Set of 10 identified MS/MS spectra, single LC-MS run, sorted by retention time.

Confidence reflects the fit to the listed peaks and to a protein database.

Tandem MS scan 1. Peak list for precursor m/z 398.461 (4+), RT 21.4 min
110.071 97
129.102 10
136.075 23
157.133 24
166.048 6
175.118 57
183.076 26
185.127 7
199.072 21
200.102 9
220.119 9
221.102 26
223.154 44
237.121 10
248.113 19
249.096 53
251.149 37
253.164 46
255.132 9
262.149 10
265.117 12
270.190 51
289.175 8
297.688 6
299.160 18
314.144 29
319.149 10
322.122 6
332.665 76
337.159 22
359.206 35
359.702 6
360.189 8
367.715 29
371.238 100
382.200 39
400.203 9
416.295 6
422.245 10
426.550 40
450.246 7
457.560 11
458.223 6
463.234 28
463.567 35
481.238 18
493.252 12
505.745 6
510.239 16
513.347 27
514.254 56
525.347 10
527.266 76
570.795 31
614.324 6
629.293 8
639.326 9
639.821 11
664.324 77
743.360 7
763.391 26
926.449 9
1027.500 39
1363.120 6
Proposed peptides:
1. LAQHITYVHQHSR via the M+1 peak, probability 90%
Molecular formula: C70H108N24O19 | Calculated mass: 1588.8223 Da | Neutral mass: 1589.815 Da (M+1 peak)
Peak annotations:
y1	175.118
y2	262.149
y4	527.266
y5	664.324
y5^2	332.665
y6	763.391
y6^2	382.200
y6^3	255.132
y7	926.449
y8	1027.500
y8^2	514.254
y9^2	570.795
y10^2	639.326
y10^3	426.550
b2	185.127
b4	450.246
y4-17	510.239
y8-17^2	505.745
a2	157.133
a4	422.245
int AQ	200.102
int HI-28	223.154
int TY-28	237.121
int HI	251.149
int TY	265.117
int AQH	337.159
H immonium	110.071
Y immonium	136.075

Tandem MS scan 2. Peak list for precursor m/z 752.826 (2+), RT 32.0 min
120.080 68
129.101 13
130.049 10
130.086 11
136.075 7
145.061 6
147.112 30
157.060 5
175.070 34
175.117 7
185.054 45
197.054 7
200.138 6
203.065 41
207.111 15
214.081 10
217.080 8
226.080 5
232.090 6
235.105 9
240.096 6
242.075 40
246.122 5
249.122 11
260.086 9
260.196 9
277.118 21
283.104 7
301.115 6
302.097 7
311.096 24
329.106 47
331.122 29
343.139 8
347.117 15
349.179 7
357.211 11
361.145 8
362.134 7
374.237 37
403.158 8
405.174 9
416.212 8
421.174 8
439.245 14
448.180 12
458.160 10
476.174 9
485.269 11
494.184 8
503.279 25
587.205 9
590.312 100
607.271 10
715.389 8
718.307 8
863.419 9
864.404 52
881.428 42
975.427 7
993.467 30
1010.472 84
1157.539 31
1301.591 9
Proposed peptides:
1. DSGSFEQYSENIK via the M+1 peak, probability 90%
Molecular formula: C64H94N16O26 | Calculated mass: 1502.6525 Da | Neutral mass: 1503.637 Da (M+1 peak)
Peak annotations:
y1	147.112
y2	260.196
y3	374.237
y4	503.279
y5	590.312
y7	881.428
y8	1010.472
y9	1157.539
y11	1301.591
b2	203.065
b3	260.086
b4	347.117
b5	494.184
y1-18	129.101
y1-17	130.086
y3-17	357.211
y4-18	485.269
y7-18	863.419
y7-17	864.404
b2-18	185.054
b3-18	242.075
b4-18	329.106
b5-18	476.174
a2	175.070
a3	232.090
int SG	145.061
int SF-28	207.111
int SE	217.080
int SF	235.105
int FE-28	249.122
int FE	277.118
int SEN	331.122
int FEQ	405.174
F immonium	120.080
Y immonium	136.075

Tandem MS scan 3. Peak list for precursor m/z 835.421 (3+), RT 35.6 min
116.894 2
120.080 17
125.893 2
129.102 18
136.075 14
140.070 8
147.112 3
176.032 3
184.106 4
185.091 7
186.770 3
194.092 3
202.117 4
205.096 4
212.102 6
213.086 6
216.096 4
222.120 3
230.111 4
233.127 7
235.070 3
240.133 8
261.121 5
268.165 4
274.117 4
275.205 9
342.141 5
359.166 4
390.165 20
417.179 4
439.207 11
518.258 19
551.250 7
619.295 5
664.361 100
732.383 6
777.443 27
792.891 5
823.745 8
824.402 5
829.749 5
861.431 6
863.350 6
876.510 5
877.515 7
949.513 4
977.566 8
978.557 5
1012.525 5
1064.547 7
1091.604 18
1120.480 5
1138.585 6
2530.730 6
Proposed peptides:
1. QTFGSSGTDKQYLNTVIPYEKK, probability 90%
Molecular formula: C112H174N28O37 | Calculated mass: 2503.2595 Da | Neutral mass: 2503.241 Da
Peak annotations:
y1	147.112
y2	275.205
y5	664.361
y6	777.443
y7	876.510
y8	977.566
y9	1091.604
y19^2	1064.547
b2	230.111
y1-18	129.102
b2-18	212.102
b2-17	213.086
b3-18	359.166
b4-17	417.179
b9-18	863.350
b11-17	1120.480
a2	202.117
precursor-17^3	829.749
int FG	205.096
int NT	216.096
int PY-28	233.127
int PY	261.121
int PYE	390.165
int PYEK	518.258
F immonium	120.080
Y immonium	136.075

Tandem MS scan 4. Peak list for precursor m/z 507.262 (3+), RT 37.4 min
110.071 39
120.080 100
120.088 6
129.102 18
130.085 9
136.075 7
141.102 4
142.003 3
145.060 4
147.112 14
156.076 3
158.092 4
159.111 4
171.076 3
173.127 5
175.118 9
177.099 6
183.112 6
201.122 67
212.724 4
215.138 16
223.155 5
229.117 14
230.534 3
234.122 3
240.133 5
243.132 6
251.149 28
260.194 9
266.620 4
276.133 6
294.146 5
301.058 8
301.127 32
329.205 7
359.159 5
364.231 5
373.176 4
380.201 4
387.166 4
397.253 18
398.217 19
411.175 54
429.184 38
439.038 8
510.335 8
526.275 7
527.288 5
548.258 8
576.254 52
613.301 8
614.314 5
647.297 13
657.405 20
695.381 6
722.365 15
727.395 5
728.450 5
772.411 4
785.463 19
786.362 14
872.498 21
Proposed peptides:
1. HYQFASGAFLHIK via the M+1 peak, probability 90%
Molecular formula: C73H103N19O17 | Calculated mass: 1517.7779 Da | Neutral mass: 1518.764 Da (M+1 peak)
Peak annotations:
y1	147.112
y2	260.194
y3	397.253
y4	510.335
y5	657.405
y5^2	329.205
y6	728.450
y7	785.463
y8	872.498
b2	301.127
b3	429.184
b4	576.254
b5	647.297
y1-18	129.102
y1-17	130.085
b3-18	411.175
b7-18^2	387.166
a4	548.258
int SG	145.060
int LH-28	223.155
int LH	251.149
int QF	276.133
int LHI	364.231
int FLH	398.217
H immonium	110.071
F immonium	120.080
Y immonium	136.075

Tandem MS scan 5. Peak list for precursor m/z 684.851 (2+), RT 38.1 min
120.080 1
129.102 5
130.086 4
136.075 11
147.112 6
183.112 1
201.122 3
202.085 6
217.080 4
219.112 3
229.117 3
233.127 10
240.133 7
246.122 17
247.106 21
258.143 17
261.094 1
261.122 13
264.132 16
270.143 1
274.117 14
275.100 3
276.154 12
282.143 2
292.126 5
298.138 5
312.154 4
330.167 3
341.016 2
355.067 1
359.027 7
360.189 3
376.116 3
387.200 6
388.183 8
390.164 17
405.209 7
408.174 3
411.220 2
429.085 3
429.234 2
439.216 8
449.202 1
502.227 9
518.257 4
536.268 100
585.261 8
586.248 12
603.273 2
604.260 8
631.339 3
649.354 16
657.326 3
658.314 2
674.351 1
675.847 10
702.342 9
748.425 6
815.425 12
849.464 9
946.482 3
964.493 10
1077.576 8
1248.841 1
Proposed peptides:
1. QYLN(deam)TVIPYEK, probability 99%
Molecular formula: C64H97N13O20 | Calculated mass: 1367.6973 Da | Neutral mass: 1367.687 Da
Peak annotations:
y1	147.112
y2	276.154
y3	439.216
y4	536.268
y5	649.354
y6	748.425
y7	849.464
y8	964.493
y9	1077.576
b2	292.126
b3	405.209
y1-18	129.102
y1-17	130.086
y2-18	258.143
y4-18	518.257
y5-18	631.339
y8-18	946.482
b2-18	274.117
b2-17	275.100
b3-18	387.200
b3-17	388.183
b4-18	502.227
b5-18	603.273
b5-17	604.260
b6-18	702.342
b7-18	815.425
a2	264.132
precursor-18^2	675.847
int TV-18	183.112
int TV	201.122
int N(deam)T	217.080
int LN(deam)	229.117
int PY-28	233.127
int PY	261.122
int PYE	390.164
int LN(deam)TV	429.234
Y immonium	136.075

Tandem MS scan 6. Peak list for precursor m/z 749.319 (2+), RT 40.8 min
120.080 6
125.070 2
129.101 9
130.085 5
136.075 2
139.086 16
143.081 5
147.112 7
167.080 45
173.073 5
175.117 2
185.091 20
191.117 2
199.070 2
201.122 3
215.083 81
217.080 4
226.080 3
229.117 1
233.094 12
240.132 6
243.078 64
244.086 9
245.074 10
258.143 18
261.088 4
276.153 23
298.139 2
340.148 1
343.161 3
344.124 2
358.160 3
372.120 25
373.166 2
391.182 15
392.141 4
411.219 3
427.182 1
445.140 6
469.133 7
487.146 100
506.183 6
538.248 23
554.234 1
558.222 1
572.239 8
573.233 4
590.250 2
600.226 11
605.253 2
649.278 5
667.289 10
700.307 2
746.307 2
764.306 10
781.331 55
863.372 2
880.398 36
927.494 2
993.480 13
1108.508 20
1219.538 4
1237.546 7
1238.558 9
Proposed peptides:
1. (ac)-SMEDLVNEFDEK, probability 99%
Molecular formula: C63H96N14O26S | Calculated mass: 1496.6341 Da | Neutral mass: 1496.623 Da
Peak annotations:
y1	147.112
y2	276.153
y3	391.182
y4	538.248
y5	667.289
y6	781.331
y7	880.398
y8	993.480
y9	1108.508
y10	1237.546
b2	261.088
y1-18	129.101
y1-17	130.085
y2-18	258.143
y3-18	373.166
y5-18	649.278
y6-17	764.306
y7-17	863.372
y10-18	1219.538
b2-18	243.078
b3-18	372.120
b4-18	487.146
b5-18	600.226
a2	233.094
int DL-28	201.122
int ED-28	217.080
int DL	229.117
int ED	245.074
int EDL-18	340.148
int VNE	343.161
int EDL	358.160
int EFD	392.141
int NEFD	506.183
F immonium	120.080
y10+i	1238.558

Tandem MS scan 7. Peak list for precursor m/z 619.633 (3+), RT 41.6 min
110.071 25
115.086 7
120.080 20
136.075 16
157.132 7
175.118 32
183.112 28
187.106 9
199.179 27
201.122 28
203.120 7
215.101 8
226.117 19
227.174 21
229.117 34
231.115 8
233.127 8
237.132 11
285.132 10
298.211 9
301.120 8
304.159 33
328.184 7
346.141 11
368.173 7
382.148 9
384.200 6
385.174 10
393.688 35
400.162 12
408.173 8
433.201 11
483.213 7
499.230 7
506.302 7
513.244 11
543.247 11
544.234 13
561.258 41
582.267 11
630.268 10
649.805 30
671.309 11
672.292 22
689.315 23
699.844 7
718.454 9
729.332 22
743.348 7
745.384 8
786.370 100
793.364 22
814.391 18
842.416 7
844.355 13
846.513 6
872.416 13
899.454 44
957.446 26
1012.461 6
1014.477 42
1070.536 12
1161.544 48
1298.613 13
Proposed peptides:
1. IDVMVHFDLPQQEER via the M+1 peak, probability 90%
Molecular formula: C81H126N22O26S | Calculated mass: 1854.8934 Da | Neutral mass: 1855.877 Da (M+1 peak)
Peak annotations:
y1	175.118
y2	304.159
y3	433.201
y4	561.258
y5	689.315
y6	786.370
y6^2	393.688
y7	899.454
y8	1014.477
y9	1161.544
y10	1298.613
y10^2	649.805
y13^2	814.391
b2	229.117
b3	328.184
b7	842.416
b8	957.446
y4-18	543.247
y4-17	544.234
y5-18	671.309
y5-17	672.292
y6-17^2	385.174
y8-17^2	499.230
a2	201.122
int DV-28	187.106
int VM-28	203.120
int DV	215.101
int PQ	226.117
int VM	231.115
int VH	237.132
int HF	285.132
int DVM	346.141
int MVH	368.173
int VHF	384.200
int PQQE	483.213
int HFDL	513.244
H immonium	110.071
F immonium	120.080

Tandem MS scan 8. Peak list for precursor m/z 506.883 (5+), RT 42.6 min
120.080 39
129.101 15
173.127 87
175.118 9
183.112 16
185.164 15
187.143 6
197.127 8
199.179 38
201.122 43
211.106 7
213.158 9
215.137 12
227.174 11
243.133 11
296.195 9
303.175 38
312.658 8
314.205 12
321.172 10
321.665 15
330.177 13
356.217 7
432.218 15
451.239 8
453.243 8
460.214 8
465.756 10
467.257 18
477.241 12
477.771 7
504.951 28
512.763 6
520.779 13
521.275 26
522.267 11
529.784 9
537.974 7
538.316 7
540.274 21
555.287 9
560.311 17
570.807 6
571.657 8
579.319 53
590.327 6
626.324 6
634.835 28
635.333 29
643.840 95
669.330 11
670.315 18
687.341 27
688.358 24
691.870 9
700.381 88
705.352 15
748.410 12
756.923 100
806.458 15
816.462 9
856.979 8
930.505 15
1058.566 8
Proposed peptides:
1. EVKNSFITVLIEVQNKQKEQR, probability 99%
Molecular formula: C111H188N32O35 | Calculated mass: 2529.3915 Da | Neutral mass: 2529.379 Da
Peak annotations:
y1	175.118
y2	303.175
y3	432.218
y4	560.311
y6	816.462
y7	930.505
y7^2	465.756
y8	1058.566
y8^2	529.784
y9^2	579.319
y10^2	643.840
y11^2	700.381
y11^3	467.257
y12^2	756.923
y12^3	504.951
y13^2	806.458
y13^3	537.974
y14^2	856.979
y14^3	571.657
b6	705.352
y8-18^2	520.779
y8-17^2	521.275
y9-17^2	570.807
y10-18^2	634.835
y11-17^2	691.870
y12-17^2	748.410
b2-18	211.106
b4-18	453.243
b5-18	540.274
b6-18	687.341
b8-18^2	451.239
a2	201.122
int VL-28	185.164
int IT-28	187.143
int IT-18	197.127
int LI-28	199.179
int VL	213.158
int IT	215.137
int LI	227.174
int IE	243.133
int ITV-18	296.195
int ITV	314.205
int KNS	330.177
int LIE	356.217
int KNSF	477.241
F immonium	120.080
y10-18^2+i	635.333

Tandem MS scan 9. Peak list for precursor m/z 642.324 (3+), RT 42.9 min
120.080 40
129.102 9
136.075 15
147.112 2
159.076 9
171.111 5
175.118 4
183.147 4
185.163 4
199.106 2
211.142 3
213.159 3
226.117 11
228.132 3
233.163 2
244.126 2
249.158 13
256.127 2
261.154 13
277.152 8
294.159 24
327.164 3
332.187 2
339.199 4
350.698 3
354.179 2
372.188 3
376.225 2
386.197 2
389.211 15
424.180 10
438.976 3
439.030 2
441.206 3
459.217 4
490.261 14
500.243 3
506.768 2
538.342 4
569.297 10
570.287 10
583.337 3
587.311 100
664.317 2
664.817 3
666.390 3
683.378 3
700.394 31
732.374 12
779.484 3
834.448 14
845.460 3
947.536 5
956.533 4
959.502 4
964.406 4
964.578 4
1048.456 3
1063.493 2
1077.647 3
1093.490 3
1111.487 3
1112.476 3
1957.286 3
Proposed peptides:
1. YLVQDTDEFILPTGANK via the M+1 peak, probability 90%
Molecular formula: C87H134N20O29 | Calculated mass: 1922.9626 Da | Neutral mass: 1923.950 Da (M+1 peak)
Peak annotations:
y1	147.112
y2	261.154
y3	332.187
y4	389.211
y5	490.261
y6	587.311
y6^2	294.159
y7	700.394
y7^2	350.698
b2	277.152
b3	376.225
b9	1111.487
y1-18	129.102
y2-17	244.126
y4-17	372.188
y6-18	569.297
y6-17	570.287
a2	249.158
int TG	159.076
int PT-28	171.111
int LP-28	183.147
int LV-28	185.163
int PT	199.106
int LP	211.142
int LV	213.159
int VQ	228.132
int PTG	256.127
int PTGA	327.164
int PTGAN	441.206
F immonium	120.080
Y immonium	136.075

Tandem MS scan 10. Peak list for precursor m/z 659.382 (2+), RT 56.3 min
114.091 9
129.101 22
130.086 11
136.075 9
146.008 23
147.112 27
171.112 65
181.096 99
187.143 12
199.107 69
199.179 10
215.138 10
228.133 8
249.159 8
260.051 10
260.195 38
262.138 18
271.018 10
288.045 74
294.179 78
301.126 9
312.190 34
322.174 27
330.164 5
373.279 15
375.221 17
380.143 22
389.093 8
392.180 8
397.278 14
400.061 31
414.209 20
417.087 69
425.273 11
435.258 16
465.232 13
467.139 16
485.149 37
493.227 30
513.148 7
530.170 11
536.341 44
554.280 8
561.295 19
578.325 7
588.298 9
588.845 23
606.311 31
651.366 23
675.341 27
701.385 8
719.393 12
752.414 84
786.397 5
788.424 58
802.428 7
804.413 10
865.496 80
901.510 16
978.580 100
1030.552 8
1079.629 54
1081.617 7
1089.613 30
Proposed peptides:
1. (ac)-VPTLLTDYILK, probability 99%
Molecular formula: C63H104N12O18 | Calculated mass: 1316.7592 Da | Neutral mass: 1316.749 Da
Peak annotations:
y1	147.112
y2	260.195
y3	373.279
y4	536.341
y5	651.366
y6	752.414
y7	865.496
y8	978.580
y9	1079.629
y10^2	588.845
y1-18	129.101
y1-17	130.086
b3-18	322.174
b4-18	435.258
a1	114.091
a3	312.190
int LTD	330.164
int TDY	380.143
int DYI	392.180
int PTLL	425.273
int LTDY	493.227
Y immonium	136.075

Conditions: Organism: Homo sapiens. Proteolytic enzyme: trypsin. The fragmentation method was HCD.